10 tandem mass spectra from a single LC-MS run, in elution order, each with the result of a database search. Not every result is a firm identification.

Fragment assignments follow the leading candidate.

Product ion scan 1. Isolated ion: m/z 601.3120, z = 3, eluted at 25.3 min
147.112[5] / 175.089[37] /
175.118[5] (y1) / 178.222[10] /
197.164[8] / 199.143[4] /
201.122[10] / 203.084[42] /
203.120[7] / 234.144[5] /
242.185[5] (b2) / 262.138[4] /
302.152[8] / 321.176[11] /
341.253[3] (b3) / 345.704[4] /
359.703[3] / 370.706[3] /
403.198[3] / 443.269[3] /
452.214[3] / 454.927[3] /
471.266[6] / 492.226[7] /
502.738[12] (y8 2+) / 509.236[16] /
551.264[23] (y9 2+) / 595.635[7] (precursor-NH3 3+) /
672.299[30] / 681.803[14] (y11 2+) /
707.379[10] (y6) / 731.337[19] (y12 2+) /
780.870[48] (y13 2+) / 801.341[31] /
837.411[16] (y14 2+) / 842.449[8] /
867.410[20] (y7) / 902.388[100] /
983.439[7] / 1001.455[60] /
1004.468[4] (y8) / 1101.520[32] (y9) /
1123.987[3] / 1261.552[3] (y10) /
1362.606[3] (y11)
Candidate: KIVVTC(cam)PHC(cam)FNTIGR, 99%
Calculated mass: 1800.9127 Da
Probably co-isolated: AMVTEYGMSSK (2+, m/z 602.27): y1 147.112, b2 203.084, y2 234.144, b3 302.152, y3 321.176, b4 403.198, y4 452.214, y5 509.236, y6 672.299, y7 801.341, y8 902.388, y9 1001.455

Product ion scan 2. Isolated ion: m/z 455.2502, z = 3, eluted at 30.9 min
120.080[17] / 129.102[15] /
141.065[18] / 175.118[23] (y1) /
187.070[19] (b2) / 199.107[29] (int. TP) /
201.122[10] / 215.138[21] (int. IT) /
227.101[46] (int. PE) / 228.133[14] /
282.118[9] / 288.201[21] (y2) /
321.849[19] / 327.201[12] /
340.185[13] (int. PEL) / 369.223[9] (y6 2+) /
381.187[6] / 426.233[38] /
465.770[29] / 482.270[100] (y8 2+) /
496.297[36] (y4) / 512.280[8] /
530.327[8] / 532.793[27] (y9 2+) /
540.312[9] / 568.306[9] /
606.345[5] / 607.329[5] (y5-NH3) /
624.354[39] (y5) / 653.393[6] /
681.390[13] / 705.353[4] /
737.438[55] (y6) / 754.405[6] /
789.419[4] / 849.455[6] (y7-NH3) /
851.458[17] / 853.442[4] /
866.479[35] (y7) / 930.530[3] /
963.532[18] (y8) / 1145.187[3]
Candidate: ADITPELQAHLR, 99%
Calculated mass: 1362.7256 Da

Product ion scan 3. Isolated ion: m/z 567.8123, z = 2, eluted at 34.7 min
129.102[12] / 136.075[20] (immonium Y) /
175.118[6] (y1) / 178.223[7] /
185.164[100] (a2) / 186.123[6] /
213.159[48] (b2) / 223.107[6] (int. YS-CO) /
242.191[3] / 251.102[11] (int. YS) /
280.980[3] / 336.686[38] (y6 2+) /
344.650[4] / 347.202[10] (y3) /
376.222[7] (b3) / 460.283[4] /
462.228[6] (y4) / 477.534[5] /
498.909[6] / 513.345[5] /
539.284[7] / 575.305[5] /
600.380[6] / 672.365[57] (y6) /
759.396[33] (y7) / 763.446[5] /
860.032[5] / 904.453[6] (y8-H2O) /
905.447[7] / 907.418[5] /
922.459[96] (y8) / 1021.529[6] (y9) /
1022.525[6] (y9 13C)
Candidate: IVYSPLDATR, 99%
Calculated mass: 1133.6081 Da

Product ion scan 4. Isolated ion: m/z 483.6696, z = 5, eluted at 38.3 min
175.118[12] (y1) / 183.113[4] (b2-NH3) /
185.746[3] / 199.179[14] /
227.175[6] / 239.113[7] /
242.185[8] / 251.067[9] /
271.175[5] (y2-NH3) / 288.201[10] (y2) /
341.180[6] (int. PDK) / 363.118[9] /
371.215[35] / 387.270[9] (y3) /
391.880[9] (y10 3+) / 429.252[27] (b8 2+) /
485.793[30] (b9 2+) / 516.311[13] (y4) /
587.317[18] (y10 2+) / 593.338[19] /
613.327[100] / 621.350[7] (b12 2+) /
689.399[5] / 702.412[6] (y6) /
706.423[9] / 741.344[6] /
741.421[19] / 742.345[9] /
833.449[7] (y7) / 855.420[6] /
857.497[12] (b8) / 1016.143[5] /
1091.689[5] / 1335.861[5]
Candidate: KAGYRPALIVGDPDKMSVEVLR, 90%
Calculated mass: 2413.3152 Da

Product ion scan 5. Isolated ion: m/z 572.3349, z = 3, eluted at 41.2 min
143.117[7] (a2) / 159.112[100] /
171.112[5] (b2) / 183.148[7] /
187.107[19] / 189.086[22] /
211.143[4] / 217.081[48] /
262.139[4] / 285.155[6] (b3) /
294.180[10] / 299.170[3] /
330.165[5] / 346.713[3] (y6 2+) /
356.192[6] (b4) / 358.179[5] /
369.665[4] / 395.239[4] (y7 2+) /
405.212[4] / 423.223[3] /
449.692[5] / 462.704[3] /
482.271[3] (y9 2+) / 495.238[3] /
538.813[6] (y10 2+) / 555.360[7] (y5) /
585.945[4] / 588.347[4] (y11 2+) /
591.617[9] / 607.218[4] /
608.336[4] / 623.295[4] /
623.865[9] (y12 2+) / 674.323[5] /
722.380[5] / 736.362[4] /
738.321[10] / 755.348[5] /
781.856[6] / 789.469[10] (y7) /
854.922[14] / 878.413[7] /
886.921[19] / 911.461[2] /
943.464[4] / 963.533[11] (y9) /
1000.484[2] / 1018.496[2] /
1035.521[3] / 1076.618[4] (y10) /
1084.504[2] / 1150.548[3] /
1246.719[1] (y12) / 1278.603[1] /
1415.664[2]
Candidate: AVNAIAVISSPHPVALR, 99%
Calculated mass: 1713.9890 Da

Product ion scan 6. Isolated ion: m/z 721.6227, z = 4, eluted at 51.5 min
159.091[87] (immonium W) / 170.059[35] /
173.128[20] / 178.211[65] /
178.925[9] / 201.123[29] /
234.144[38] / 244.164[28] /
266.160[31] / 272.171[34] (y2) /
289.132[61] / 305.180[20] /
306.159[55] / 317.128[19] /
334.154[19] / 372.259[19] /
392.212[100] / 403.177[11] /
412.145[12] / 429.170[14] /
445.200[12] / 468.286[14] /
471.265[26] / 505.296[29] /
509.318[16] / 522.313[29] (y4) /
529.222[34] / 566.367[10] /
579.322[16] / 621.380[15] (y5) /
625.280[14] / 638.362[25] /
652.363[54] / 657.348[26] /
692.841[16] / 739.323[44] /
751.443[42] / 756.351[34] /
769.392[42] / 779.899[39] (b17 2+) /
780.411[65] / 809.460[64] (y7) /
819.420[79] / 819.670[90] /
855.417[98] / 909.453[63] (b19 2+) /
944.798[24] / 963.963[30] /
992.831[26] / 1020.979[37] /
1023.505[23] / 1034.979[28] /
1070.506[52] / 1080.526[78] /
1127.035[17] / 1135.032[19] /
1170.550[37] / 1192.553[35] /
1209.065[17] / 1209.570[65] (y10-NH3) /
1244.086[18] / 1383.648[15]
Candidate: ALGHTSATLVGHADGGLVC(cam)WATSVLHPR, 60%
Probably co-isolated: LGEDNINVVEGNEQFISASK (3+, m/z 721.69): y2 234.144, y3 305.180, y4 392.212, y5 505.296, b5 529.222, y6 652.363, b7 756.351, b8 855.417, y9 1023.505, y10 1080.526

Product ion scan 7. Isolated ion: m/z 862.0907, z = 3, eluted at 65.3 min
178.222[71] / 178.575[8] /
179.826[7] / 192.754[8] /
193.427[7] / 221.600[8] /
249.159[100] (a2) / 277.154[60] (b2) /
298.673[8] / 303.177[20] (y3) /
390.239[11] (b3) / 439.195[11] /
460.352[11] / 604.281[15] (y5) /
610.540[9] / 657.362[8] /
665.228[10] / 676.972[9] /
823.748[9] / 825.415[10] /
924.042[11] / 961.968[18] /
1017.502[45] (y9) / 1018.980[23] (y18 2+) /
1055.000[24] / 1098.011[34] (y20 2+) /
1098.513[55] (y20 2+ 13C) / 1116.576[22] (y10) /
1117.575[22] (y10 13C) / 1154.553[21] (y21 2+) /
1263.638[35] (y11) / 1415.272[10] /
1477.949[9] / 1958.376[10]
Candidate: LYLSADTDDVDLFVGVEKWDGAR, 90%
Calculated mass: 2583.2493 Da

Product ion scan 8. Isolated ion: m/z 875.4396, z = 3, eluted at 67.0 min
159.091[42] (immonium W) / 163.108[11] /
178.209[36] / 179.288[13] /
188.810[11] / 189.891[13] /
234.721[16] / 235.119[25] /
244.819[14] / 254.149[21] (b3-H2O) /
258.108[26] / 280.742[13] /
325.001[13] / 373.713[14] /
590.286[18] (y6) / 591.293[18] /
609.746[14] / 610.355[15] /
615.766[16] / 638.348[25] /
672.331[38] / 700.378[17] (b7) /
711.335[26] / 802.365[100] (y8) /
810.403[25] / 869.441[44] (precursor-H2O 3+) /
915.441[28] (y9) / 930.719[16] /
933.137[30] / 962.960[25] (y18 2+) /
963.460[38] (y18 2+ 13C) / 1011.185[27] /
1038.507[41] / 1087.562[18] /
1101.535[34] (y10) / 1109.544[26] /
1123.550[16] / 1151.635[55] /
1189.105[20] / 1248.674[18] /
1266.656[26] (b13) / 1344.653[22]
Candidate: ALSVVTEPPVEGSWAWLPDEAAGSR, 90%
Calculated mass: 2623.2918 Da

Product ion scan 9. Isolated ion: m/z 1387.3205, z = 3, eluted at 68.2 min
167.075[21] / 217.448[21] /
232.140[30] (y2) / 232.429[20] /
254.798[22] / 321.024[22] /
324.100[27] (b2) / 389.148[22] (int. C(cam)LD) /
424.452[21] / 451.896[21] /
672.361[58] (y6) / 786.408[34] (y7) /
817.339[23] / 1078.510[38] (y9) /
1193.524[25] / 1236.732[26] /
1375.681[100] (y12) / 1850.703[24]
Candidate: YC(cam)LDVGLDKYGQGVGNYLATGTYFEPSLYENPTIEGR, 60%

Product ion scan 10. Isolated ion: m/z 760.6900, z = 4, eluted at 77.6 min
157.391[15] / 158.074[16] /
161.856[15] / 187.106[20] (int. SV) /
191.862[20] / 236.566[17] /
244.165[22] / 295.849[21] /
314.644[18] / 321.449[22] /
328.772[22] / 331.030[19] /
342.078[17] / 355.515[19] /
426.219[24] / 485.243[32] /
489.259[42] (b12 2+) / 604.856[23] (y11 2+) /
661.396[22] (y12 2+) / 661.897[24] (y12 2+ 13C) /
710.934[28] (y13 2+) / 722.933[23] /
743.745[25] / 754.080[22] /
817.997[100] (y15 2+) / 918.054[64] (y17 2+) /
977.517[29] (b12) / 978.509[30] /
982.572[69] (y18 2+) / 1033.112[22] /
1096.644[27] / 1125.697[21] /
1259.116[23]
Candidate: GALGHSVGAVGAVESILTVLALRDGIIPPTR, 60%

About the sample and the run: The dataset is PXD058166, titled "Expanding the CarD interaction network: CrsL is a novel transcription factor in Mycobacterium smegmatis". organism=Mycolicibacterium smegmatis. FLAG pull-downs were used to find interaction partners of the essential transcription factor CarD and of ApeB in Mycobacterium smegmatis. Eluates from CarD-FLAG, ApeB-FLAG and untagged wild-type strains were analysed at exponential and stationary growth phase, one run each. Proteins were cut into peptides with trypsin. Note that the data were acquired on Orbitrap Fusion Lumos with HCD fragmentation.